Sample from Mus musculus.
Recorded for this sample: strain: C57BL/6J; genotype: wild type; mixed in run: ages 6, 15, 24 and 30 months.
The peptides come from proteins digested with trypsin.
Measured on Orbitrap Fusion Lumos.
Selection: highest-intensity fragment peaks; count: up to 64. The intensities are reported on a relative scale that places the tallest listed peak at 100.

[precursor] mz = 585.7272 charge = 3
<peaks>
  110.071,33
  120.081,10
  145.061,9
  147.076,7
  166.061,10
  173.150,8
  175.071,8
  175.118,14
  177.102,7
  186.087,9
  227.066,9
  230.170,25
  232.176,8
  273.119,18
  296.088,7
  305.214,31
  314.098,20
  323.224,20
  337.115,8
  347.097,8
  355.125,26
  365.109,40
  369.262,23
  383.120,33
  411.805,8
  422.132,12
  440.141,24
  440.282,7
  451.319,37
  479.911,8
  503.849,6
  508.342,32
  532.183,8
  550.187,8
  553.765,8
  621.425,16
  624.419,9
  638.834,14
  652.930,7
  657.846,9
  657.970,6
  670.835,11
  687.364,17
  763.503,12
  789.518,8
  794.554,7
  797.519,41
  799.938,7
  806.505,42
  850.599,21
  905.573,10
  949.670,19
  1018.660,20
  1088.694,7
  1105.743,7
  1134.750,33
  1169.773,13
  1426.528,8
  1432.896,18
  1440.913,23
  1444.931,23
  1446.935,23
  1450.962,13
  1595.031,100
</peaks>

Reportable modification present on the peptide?
Yes, the peptide carries a TMTpro tag on the N-terminus, a TMTpro tag on K1 and a TMTpro tag on K8.

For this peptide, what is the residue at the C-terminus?
K, that is, lysine.

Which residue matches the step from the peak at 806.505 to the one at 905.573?
Peak-to-peak difference 99.068; matches valine (V), residue mass 99.068.

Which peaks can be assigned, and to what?
451.319 -> y1 +K[TMTpro] | 508.342 -> y2 +G | 621.425 -> y3 +L | 806.505 -> y5 +GQ | 905.573 -> y6 +V | 1018.660 -> y7 +L | 369.262 -> b1++ +[TMTpro]-K[TMTpro] | 850.599 -> b2 +L | 949.670 -> b3 +V | 503.849 -> b4++ +G | 1134.750 -> b5 +Q | 624.419 -> b6++ +L | 652.930 -> b7++ +G | 305.214 -> cleaved tag

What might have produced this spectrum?
[TMTpro]-K[TMTpro]LVGQLGK[TMTpro]
Confidence: 0.99

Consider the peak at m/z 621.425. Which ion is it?
That peak, m/z 621.425, is y3: the last 3 residues (LGK), charge 1+.

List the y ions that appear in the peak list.
y1, y2, y3, y5, y6 and y7.

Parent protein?
Acetyl-CoA carboxylase 2 (Acacb, E9Q4Z2), residues 2247 to 2254.